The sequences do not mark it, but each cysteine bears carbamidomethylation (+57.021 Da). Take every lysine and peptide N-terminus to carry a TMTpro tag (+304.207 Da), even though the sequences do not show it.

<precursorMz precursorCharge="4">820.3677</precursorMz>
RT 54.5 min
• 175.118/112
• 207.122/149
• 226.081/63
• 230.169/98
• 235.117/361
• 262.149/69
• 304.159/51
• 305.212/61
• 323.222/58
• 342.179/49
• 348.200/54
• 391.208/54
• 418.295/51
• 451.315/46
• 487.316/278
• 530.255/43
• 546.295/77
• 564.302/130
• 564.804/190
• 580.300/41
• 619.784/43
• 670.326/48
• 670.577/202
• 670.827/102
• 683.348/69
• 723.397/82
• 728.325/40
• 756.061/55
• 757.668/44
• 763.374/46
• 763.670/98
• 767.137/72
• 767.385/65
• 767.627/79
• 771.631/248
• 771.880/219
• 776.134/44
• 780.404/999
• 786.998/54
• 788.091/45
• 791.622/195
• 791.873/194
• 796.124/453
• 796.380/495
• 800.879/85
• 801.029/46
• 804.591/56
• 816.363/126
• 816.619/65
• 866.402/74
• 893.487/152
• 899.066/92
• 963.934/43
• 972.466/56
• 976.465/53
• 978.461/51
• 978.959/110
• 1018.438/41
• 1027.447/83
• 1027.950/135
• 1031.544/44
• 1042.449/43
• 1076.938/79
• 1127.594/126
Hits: no reliable match
Precursor neutral mass: 3277.442 Da

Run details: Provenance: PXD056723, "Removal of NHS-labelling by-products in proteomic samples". The study covers Homo sapiens and Bos taurus. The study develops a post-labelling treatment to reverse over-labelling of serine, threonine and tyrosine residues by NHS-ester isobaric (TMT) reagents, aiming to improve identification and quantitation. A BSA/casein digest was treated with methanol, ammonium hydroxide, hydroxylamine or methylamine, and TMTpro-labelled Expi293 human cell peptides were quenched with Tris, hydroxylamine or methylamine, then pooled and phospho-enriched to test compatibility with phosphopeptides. Protease used: trypsin. For these measurements the instrument was Orbitrap Ascend and fragmentation was done by HCD.